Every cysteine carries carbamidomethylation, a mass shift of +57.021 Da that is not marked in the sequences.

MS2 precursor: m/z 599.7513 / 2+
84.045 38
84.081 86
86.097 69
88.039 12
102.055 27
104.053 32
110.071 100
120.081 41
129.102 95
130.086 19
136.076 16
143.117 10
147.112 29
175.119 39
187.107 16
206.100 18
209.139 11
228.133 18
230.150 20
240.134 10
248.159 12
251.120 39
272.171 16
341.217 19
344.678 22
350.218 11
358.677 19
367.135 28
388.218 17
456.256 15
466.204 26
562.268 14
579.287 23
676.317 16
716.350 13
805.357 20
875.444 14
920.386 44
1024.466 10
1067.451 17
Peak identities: 175.12 [y1 +R] | 562.27 [y4 +SHY] | 676.32 [y5 +N] | 805.36 [y6 +E] | 920.39 [y7 +D] | 1067.45 [y8 +F] | 251.12 [a2] | 84.05 [immonium E-H2O] | 88.04 [immonium D] | 102.06 [immonium E] | 104.05 [immonium M] | 110.07 [immonium H] | 120.08 [immonium F] | 136.08 [immonium Y]
Likeliest peptide: MFDENSHYR
Confidence in the match: 0.99
Alternatives: nothing close
Chemical formula: C51H71N15O17S
Mass error: +0.6 ppm
Bonds covered: 6 of 8
Source protein: E3 ubiquitin-protein ligase CBL (MEDL_9539, A0A8S3QIL2)
Location: 118-126
Order taken from the database: S6-Y8

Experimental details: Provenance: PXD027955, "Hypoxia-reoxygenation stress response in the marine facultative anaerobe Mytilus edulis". This sample is of Mytilus edulis origin. The study tests how isolated mitochondria of the blue mussel respond to acute hypoxia-reoxygenation stress (10 min anoxia then 15 min reoxygenation) compared with normoxic controls. Enriched mitochondrial phosphoproteins were analysed by label-free LC-MS/MS in five biological replicates per condition. Conditions of this sample: material: digestive gland mitochondria; extract: phosphoprotein enrichment; treatment: hypoxia-reoxygenation (10 min anoxia, 15 min reoxygenation). The enzyme used for digestion was trypsin. The mass spectrometer used for acquisition was Q Exactive.